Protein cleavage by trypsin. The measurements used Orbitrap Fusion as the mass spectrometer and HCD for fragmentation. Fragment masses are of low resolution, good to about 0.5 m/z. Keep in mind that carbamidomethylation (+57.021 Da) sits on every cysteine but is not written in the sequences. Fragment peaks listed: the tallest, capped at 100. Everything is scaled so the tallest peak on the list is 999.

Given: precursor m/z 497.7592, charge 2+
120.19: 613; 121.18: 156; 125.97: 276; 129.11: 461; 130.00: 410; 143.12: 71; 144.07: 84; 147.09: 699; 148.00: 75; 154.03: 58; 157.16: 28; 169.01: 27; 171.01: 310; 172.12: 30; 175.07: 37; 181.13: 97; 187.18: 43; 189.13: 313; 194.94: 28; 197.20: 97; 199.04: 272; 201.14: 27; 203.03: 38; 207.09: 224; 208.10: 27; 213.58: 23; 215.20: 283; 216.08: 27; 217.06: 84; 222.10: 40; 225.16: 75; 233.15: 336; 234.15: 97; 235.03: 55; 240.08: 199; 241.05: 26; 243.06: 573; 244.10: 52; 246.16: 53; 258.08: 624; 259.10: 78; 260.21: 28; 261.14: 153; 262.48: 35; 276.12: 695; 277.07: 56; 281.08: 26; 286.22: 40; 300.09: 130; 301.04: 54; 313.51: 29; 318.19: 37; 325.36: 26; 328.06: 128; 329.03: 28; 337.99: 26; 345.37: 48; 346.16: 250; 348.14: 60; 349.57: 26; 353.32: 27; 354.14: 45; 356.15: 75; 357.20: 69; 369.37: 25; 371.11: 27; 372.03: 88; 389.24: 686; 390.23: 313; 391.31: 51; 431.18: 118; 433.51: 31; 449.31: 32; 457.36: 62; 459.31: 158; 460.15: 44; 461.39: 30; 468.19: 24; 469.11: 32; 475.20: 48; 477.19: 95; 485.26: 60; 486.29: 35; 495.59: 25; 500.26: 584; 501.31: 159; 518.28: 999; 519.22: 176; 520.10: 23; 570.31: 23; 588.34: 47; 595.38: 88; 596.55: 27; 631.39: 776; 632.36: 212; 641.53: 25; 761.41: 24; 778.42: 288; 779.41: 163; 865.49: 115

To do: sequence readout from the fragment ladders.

The precursor at m/z 497.7592, charge 2+, has a neutral mass of 993.504 Da.

Beginning at water plus a proton (19.018), read the y ions from the C-terminus:
y1 147.09: +128.07 = K/Q
y2 276.12: +129.03 = E
y3 389.24: +113.12 = L/I
y4 518.28: +129.04 = E
y5 631.39: +113.11 = L/I
y6 778.42: +147.03 = F
y7 865.49: +87.07 = S
MH+ - last y ion: 129.02 = E

With a proton (1.007) as the starting point, the b ladder from the N-terminus reads:
b2 217.06: +216.05 = a gap that fits D + T, or E + S (order open)
b4 477.19: +260.13 = a gap that fits E + M, or F + L/I, or L/I + M(+15.99), or P + Y (order open)

Peptide match ESFLEIEK; calc. mass 993.502 Da. Caveat: nothing in these steps tells L from I or K from Q.

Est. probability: 0.99
Annotated peaks: 120.19 -> imm. F, 129.11 -> y1-H2O+, 147.09 -> y1+, 189.13 -> a2+, 199.04 -> b2-H2O+, 217.06 -> b2+, 276.12 -> y2+, 346.16 -> b3-H2O+, 389.24 -> y3+, 459.31 -> b4-H2O+, 460.15 -> b4-H2O+ isotope, 477.19 -> b4+, 518.28 -> y4+, 519.22 -> y4+ isotope, 588.34 -> b5-H2O+, 631.39 -> y5+, 632.36 -> y5+ isotope, 761.41 -> y6-NH3+, 778.42 -> y6+, 779.41 -> y6+ isotope, 865.49 -> y7+